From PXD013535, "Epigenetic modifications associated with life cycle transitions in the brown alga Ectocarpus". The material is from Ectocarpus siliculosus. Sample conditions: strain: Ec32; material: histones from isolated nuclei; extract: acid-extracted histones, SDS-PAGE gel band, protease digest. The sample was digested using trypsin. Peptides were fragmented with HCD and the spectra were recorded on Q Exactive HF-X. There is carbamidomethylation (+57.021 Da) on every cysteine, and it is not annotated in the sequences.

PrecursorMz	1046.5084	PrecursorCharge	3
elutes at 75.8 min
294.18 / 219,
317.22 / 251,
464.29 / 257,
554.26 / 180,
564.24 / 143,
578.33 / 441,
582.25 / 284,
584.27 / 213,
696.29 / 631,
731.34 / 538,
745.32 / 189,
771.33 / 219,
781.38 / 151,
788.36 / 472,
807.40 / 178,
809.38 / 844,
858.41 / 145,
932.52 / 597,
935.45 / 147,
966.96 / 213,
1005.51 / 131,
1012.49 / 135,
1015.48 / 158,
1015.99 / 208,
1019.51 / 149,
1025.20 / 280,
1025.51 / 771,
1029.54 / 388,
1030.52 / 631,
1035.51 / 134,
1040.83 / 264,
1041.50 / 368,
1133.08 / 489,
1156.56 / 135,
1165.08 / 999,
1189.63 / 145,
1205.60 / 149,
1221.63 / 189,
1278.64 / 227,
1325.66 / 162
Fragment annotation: y2 +FK at 294.18, y16²⁺ at 966.96, y20²⁺ at 1165.08, y21²⁺ +L at 1221.63, y22²⁺ +N at 1278.64, b5 at 582.25, b6 +N at 696.29, b7 +L at 809.38, b9 +PV at 1005.51, b11 +SL at 1205.60, y20-NH3²⁺ at 1156.56, b5-H2O at 564.24, a5 at 554.26, a7 at 781.38, p-NH3³⁺ at 1040.83
Top hit: DIDTHNLPVSLPTEATTNREELM[Oxidation]SYFK
Chance of being right: 60%